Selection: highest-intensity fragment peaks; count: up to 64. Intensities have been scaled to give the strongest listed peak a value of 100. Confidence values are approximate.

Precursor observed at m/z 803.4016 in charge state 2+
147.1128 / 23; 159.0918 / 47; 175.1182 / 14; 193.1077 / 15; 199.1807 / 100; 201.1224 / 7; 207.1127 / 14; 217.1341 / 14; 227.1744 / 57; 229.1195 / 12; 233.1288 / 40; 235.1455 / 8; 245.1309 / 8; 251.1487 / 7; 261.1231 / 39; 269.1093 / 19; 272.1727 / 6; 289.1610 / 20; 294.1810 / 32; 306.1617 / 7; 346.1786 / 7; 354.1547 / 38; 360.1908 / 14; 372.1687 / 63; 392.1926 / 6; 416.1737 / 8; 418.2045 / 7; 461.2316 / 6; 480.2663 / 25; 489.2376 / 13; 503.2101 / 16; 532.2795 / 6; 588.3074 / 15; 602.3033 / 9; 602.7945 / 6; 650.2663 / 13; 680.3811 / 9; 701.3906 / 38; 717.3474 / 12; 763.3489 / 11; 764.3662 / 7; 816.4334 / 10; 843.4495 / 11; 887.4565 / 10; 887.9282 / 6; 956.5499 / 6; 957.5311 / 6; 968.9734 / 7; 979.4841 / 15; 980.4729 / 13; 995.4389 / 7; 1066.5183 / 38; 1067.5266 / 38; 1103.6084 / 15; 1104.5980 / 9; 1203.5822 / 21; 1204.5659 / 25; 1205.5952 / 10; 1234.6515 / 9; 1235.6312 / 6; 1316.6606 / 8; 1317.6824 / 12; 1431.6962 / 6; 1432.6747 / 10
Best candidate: SFHMFIYSLWFK (secure, 99%)
PTMs: none
Molecular formula: C82H108N16O16S
Calculated mass: 1604.7850 Da
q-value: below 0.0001
Source protein: Epididymal secretory protein E3-alpha (EDDM3A, Q14507)
Position in protein: 64-75
Fragment ions:
147.1128 / 23 y1; 159.0918 / 47 imm W; 175.1182 / 14 n/a; 193.1077 / 15 n/a; 199.1807 / 100 n/a; 201.1224 / 7 n/a; 207.1127 / 14 a2; 217.1341 / 14 n/a; 227.1744 / 57 n/a; 229.1195 / 12 n/a; 233.1288 / 40 n/a; 235.1455 / 8 n/a; 245.1309 / 8 n/a; 251.1487 / 7 n/a; 261.1231 / 39 n/a; 269.1093 / 19 n/a; 272.1727 / 6 n/a; 289.1610 / 20 n/a; 294.1810 / 32 y2; 306.1617 / 7 n/a; 346.1786 / 7 n/a; 354.1547 / 38 b3-18; 360.1908 / 14 n/a; 372.1687 / 63 b3; 392.1926 / 6 n/a; 416.1737 / 8 n/a; 418.2045 / 7 n/a; 461.2316 / 6 n/a; 480.2663 / 25 y3; 489.2376 / 13 n/a; 503.2101 / 16 b4; 532.2795 / 6 n/a; 588.3074 / 15 n/a; 602.3033 / 9 n/a; 602.7945 / 6 n/a; 650.2663 / 13 b5; 680.3811 / 9 y5; 701.3906 / 38 n/a; 717.3474 / 12 n/a; 763.3489 / 11 b6; 764.3662 / 7 n/a; 816.4334 / 10 n/a; 843.4495 / 11 y6; 887.4565 / 10 n/a; 887.9282 / 6 n/a; 956.5499 / 6 n/a; 957.5311 / 6 n/a; 968.9734 / 7 n/a; 979.4841 / 15 n/a; 980.4729 / 13 n/a; 995.4389 / 7 b8-18; 1066.5183 / 38 n/a; 1067.5266 / 38 n/a; 1103.6084 / 15 y8; 1104.5980 / 9 n/a; 1203.5822 / 21 n/a; 1204.5659 / 25 n/a; 1205.5952 / 10 n/a; 1234.6515 / 9 y9; 1235.6312 / 6 n/a; 1316.6606 / 8 n/a; 1317.6824 / 12 n/a; 1431.6962 / 6 n/a; 1432.6747 / 10 n/a
Another precursor seems to contribute: LIFPYVELDLHSYDLGIENR, 3+, precursor 802.75. Ions: y1 175.1182, b2 227.1744, y2 289.1610, y3 418.2045, y8 979.4841, y9 1066.5183, y10 1203.5822, y11 1316.6606, y12 1431.6962

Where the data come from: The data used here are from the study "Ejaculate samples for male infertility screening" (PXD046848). Taxonomy: Homo sapiens. Sample details: material: whole ejaculate; clinical group: healthy normozoospermic fertile. The proteins underwent trypsin digestion. Mass spectrometer: Q Exactive HF.